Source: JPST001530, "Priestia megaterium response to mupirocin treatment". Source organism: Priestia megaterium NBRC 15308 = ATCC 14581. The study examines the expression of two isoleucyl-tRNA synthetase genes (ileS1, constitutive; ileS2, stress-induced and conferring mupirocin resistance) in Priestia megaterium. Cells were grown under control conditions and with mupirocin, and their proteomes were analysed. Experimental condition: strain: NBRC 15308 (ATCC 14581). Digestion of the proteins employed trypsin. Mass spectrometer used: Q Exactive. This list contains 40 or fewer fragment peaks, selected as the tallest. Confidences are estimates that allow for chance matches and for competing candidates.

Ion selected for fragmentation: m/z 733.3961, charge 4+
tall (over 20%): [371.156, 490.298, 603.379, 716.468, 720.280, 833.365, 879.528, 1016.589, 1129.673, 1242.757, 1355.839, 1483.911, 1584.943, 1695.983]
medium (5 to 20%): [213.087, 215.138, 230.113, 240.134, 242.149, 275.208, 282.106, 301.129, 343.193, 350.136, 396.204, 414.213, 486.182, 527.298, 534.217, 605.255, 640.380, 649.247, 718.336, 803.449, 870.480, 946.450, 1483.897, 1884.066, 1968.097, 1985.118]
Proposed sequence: DPSGEYALLTGNQTGALLLHYLLSQKK
Conf.: 99%
Not ruled out: none close
Error: +0.1 ppm | Share of listed intensity explained: 87% | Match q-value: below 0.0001 | From protein: Phosphoglucomutase (pgcA, A0A0B6AJ53)
Fragment annotation:
833.365: b8
1016.589: y8
720.280: b7
879.528: y7
1129.673: y9
1584.943: y14
1242.757: y10
490.298: y4
371.156: int PSGE
716.468: y6
603.379: y5
1355.839: y11
1695.983: y15-NH3
282.106: b3-H2O
213.087: b2
946.450: b9
1985.118: y18
486.182: b5
649.247: b6
414.213: int LHY
527.298: int LLHY
1884.066: y17
605.255: int PSGEYA
301.129: int HY
242.149: int GAL
1483.897: y13
275.208: y2
534.217: int PSGEY
350.136: int GEY
1968.097: y18-NH3
215.138: int LT
230.113: int QT